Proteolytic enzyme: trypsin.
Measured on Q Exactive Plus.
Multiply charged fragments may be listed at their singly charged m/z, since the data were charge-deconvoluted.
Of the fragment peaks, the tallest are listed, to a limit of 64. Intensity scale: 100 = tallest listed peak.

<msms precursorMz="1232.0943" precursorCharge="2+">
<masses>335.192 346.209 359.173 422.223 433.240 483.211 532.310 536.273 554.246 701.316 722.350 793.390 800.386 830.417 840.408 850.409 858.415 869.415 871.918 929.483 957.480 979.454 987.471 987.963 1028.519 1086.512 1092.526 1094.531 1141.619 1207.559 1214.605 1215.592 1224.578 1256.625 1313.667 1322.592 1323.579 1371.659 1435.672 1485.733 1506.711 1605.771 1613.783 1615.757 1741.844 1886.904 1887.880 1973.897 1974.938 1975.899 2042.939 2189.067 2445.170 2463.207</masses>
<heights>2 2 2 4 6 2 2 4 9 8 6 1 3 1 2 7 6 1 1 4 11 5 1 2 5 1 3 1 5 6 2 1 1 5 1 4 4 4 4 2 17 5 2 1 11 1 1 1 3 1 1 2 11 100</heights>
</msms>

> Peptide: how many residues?
The peptide is 24 residues long.

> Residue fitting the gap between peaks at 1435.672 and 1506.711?
The residue matching the gap of 71.039 is alanine (A), residue mass 71.037.

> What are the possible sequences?
FGATISGSHVAIDDIEGAWNSSTK, probability 99%

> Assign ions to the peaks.
y3+ 335.192 | b4-H2O+ 359.173 | y4+ 422.223 | y5+ 536.273 | y6+ 722.350 | y7+ 793.390 | a9+ 830.417 | b9-H2O+ 840.408 | y8+ 850.409 | b9+ 858.415 | y16++ 871.918 | a10+ 929.483 | b10+ 957.480 | y9+ 979.454 | y19++ 987.471 | b11+ 1028.519 | y10+ 1092.526 | y21++ 1094.531 | b12+ 1141.619 | y11+ 1207.559 | b13+ 1256.625 | y12+ 1322.592 | b14+ 1371.659 | y13+ 1435.672 | y14+ 1506.711 | y15+ 1605.771 | b16+ 1613.783 | b18+ 1741.844 | y18+ 1886.904 | y19+ 1973.897

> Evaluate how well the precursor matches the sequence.
With a calculated m/z of 1232.0930, the error comes to +1.1 ppm.